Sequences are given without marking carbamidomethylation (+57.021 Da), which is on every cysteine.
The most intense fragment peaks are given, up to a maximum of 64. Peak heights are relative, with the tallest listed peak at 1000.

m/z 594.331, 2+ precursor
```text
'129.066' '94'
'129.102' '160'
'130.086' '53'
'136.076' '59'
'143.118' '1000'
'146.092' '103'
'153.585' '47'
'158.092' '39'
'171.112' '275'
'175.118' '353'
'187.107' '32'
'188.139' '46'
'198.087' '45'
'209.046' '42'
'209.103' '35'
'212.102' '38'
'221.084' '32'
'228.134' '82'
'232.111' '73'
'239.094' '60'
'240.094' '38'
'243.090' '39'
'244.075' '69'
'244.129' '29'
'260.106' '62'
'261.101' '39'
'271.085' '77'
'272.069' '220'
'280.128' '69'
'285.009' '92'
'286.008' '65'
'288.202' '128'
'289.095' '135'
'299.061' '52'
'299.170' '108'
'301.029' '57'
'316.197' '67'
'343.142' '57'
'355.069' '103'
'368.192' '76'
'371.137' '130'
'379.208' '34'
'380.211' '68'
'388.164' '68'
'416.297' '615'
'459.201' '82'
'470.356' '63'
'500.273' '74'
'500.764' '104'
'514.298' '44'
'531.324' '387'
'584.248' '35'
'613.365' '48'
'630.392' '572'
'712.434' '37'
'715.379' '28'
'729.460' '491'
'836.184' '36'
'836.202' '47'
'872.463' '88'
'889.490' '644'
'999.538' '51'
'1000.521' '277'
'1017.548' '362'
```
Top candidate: AVQCVVDKLR
Confidence: 0.99
Intensity explained: 73%; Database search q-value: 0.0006; Measured neutral mass: 1186.647 Da
Explained peaks: 143.118 (a2), 158.092 (y1-NH3), 171.112 (b2), 175.118 (y1), 228.134 (int VQ), 232.111 (int CV-CO), 244.129 (int DK), 260.106 (int CV), 261.101 (int QC-CO), 288.202 (y2), 289.095 (int QC), 299.170 (b3), 388.164 (int VQC), 416.297 (y3), 459.201 (b4), 500.273 (y8-H2O++), 500.764 (y8-NH3++), 514.298 (y4-NH3), 531.324 (y4), 613.365 (y5-NH3), 630.392 (y5), 712.434 (y6-NH3), 729.460 (y6), 872.463 (y7-NH3), 889.490 (y7), 999.538 (y8-H2O), 1000.521 (y8-NH3), 1017.548 (y8)

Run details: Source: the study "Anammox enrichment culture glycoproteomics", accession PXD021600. Species listed for the study: Candidatus Kuenenia stuttgartensis and Candidatus Brocadia sapporoensis. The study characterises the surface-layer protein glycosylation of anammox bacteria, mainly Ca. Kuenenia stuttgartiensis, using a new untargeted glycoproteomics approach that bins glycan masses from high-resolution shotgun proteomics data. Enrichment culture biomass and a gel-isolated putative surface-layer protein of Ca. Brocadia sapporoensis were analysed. Recorded for this sample: material: enrichment culture biomass. The proteins underwent trypsin digestion. The mass spectrometer used was Q Exactive, with HCD as the fragmentation method.